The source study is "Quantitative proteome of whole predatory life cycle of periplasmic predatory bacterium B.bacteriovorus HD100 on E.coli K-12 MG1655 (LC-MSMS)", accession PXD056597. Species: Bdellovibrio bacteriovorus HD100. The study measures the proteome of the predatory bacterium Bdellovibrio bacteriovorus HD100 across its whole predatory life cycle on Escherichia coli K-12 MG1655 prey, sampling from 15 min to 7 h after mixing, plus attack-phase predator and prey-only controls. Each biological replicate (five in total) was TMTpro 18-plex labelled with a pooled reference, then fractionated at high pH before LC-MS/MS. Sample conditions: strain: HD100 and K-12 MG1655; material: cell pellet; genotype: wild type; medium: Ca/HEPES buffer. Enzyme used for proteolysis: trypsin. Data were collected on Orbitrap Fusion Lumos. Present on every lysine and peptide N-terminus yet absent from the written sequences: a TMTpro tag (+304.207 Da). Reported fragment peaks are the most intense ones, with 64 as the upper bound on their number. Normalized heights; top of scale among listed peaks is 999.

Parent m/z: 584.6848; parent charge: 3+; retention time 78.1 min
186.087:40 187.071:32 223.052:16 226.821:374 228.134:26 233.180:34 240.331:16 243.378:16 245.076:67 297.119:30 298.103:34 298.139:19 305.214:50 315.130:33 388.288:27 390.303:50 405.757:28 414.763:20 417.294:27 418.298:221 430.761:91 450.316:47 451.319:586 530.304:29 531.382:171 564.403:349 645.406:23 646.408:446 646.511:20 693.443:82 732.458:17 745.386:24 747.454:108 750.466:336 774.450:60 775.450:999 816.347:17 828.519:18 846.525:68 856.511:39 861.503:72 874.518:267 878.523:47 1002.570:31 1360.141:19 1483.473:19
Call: LIDEVQGELK [0.99]
Molecular formula: C66[13C]14H136N14[15N]4O24 | Monoisotopic mass: 1751.0326 Da | Matched intensity: 83% | Cleavages seen: 9 of 9 | Protein: Uncharacterized protein (Bd2429, Q6MKG4) | Organism: Bdellovibrio bacteriovorus
Assignments:
ion	m/z
y1	451.32
y2	564.40
y3	693.44
y4	750.47
y5	878.52
b1	418.30
b2	531.38
b3	646.41
b4	775.45
b5	874.52
b6	1002.57
y4-18	732.46
y5-17	861.50
y5-18(2+)	430.76
b5-18	856.51
a1	390.30
a4	747.45
a5	846.53
internal QG	186.09
internal GE	187.07
internal VQ	228.13
internal DE	245.08
internal QGE-18	297.12
internal QGE	315.13
whole tag	305.21